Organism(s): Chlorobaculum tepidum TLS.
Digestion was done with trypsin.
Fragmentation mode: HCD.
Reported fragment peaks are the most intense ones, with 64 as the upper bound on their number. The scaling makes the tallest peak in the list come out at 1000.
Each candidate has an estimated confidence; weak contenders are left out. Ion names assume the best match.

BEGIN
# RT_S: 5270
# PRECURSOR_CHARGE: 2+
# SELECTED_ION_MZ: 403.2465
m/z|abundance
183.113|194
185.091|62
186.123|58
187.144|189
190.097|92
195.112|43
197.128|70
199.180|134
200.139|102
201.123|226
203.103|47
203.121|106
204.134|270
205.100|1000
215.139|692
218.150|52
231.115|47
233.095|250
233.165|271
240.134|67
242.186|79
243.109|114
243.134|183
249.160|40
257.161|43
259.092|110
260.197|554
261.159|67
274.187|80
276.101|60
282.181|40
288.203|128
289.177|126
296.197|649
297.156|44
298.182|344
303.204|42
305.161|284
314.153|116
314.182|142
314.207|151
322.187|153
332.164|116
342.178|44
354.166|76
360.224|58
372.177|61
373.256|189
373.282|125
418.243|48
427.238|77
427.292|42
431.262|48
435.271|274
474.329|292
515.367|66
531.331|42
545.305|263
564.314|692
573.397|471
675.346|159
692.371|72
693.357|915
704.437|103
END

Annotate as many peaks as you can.
260.197 is y2, 373.282 is y3, 474.329 is y4, 573.397 is y5, 704.437 is y6, 233.095 is b2, 332.164 is b3, 242.186 is y2-H2O, 314.153 is b3-H2O, 205.100 is a2, 296.197 is VTI-H2O internal, 314.207 is VTI internal, 427.292 is VTII internal

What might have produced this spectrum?
TMVTIIK (99%)